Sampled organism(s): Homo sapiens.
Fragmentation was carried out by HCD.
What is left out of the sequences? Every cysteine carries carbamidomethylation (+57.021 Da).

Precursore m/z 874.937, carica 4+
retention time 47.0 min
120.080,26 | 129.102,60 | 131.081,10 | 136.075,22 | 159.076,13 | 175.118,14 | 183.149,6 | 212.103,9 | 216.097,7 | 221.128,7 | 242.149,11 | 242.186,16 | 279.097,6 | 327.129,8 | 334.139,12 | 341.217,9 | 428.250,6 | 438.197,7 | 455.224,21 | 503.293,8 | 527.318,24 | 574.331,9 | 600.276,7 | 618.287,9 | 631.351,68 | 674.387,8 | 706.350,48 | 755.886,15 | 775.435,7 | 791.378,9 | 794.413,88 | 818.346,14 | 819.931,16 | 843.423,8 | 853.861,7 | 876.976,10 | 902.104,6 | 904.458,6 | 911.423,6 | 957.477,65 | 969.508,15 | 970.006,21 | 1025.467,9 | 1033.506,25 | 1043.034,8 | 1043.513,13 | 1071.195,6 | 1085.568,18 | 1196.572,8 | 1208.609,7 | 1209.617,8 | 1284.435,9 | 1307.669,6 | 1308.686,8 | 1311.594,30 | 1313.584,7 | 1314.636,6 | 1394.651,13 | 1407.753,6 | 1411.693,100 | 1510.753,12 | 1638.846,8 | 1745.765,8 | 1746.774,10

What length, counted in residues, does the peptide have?
30 residues long.

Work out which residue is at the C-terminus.
It is arginine (R).

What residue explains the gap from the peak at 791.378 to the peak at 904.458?
The distance between the peaks is 113.080, which fits the residue mass of leucine or isoleucine (L/I), 113.084.

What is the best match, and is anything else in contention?
ASQNSFRIEYDTFGELKVPNDKYYGAQTVR - 99%

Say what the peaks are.
175.118 -> y1, 503.293 -> y4, 574.331 -> y5, 631.351 -> y6, 794.413 -> y7, 957.477 -> y8, 1085.568 -> y9, 1314.636 -> y11, 1411.693 -> y12, 706.350 -> y12++, 1510.753 -> y13, 755.886 -> y13++, 1638.846 -> y14, 819.931 -> y14++, 969.508 -> y17++, 1043.034 -> y18++, 159.076 -> b2, 791.378 -> b7, 904.458 -> b8, 1033.506 -> b9, 1196.572 -> b10, 1311.594 -> b11, 1745.765 -> b15, 1043.513 -> b18++, 131.081 -> a2, 212.103 -> internal PN, 216.097 -> internal SQ, 242.186 -> internal LK, 279.097 -> internal YD, 327.129 -> internal PND, 334.139 -> internal FGE, 428.250 -> internal GELK, 455.224 -> internal PNDK, 618.287 -> internal PNDKY, 120.080 -> imm(F), 136.075 -> imm(Y), 970.006 -> y17++ M+1, 1746.774 -> b15 M+1